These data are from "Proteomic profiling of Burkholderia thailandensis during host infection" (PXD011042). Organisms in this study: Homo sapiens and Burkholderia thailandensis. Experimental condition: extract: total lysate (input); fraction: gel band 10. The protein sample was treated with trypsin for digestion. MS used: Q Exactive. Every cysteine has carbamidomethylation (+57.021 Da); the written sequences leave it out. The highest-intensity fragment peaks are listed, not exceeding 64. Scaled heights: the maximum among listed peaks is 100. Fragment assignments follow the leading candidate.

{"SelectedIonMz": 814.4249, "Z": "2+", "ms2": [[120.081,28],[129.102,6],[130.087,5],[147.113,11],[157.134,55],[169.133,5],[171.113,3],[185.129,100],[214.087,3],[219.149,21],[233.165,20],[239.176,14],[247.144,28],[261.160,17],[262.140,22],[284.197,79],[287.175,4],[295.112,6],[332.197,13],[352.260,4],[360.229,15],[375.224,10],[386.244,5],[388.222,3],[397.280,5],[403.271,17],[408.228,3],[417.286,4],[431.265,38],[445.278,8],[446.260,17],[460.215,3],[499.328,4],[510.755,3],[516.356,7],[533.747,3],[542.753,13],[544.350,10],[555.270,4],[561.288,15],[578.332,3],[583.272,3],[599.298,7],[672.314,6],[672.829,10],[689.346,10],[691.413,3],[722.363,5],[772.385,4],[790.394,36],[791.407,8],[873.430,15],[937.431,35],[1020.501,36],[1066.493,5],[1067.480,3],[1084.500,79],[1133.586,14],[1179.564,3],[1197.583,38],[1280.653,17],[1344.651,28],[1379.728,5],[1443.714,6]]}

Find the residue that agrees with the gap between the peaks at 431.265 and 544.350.
Difference 113.085, in line with leucine or isoleucine (L/I) (residue mass 113.084).

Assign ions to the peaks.
y1 (147.113); y2 (262.140); y3 (375.224); y4 (446.260); y5 (561.288); y6 (689.346); y7 (790.394); y8 (937.431); y9 (1084.500); y9++ (542.753); y10 (1197.583); y10++ (599.298); y11 (1344.651); y11++ (672.829); y12 (1443.714); y12++ (722.363); b2 (185.129); b3 (284.197); b4 (431.265); b5 (544.350); b6 (691.413); y1-H2O (129.102); y1-NH3 (130.087); y6-NH3 (672.314); y7-H2O (772.385); y8-CH4SO (873.430); y8-H2O++ (460.215); y9-CH4SO (1020.501); y9-H2O (1066.493); y9-NH3 (1067.480); y9-CH4SO++ (510.755); y9-H2O++ (533.747); y10-CH4SO (1133.586); y10-H2O (1179.564); y11-CH4SO (1280.653); y12-CH4SO (1379.728); a2 (157.134); a4 (403.271); a5 (516.356); int VF-CO (219.149); int FL-CO (233.165); int VF (247.144); int FL (261.160); int FM[+15.9949] (295.112); int IVF (360.229); int FLF (408.228); immonium F (120.081)

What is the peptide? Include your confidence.
AIVFLFM[+15.9949]TQDALDK
Confidence in the match: 0.99